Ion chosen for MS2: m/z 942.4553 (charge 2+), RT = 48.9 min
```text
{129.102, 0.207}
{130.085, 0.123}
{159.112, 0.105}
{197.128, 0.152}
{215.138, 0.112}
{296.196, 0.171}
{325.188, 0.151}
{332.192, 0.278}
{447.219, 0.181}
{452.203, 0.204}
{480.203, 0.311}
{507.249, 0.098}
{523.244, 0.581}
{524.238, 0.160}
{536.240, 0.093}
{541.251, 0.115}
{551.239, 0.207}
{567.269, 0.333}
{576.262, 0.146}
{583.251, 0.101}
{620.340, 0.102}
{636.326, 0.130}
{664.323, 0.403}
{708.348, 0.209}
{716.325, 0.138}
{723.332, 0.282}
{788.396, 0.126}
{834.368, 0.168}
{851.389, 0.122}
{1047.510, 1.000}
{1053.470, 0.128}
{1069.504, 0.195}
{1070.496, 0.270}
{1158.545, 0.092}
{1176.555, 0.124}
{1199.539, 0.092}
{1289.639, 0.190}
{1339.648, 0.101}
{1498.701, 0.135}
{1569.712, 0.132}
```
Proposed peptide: LTVADALEPVQFEDGQK with an aluminium ion in place of three protons (+23.958 Da); the site is not settled [90%]
Protein match: cAMP-dependent protein kinase type I-alpha regulatory subunit (Prkar1a, Q9DBC7)
Taxon: Mus musculus
Observed mass: 1882.896 Da
Peak labels: 129.102 (y1-18) | 130.085 (y1-17) | 197.128 (b2-18) | 215.138 (b2) | 296.196 (b3-18) | 325.188 (int. PVQ) | 332.192 (y3) | 447.219 (y4) | 576.262 (y5) | 708.348 (b7) | 716.325 (int. PVQFED) | 723.332 (y6) | 834.368 (y7-17) | 851.389 (y7) | 1047.510 (y9) | 1158.545 (y10-18) | 1176.555 (y10) | 1289.639 (y11)

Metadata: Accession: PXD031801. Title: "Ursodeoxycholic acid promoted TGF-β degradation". The sample was taken from Mus musculus. Proteolytic enzyme: trypsin. Instrument and fragmentation method: Orbitrap Fusion Lumos, HCD.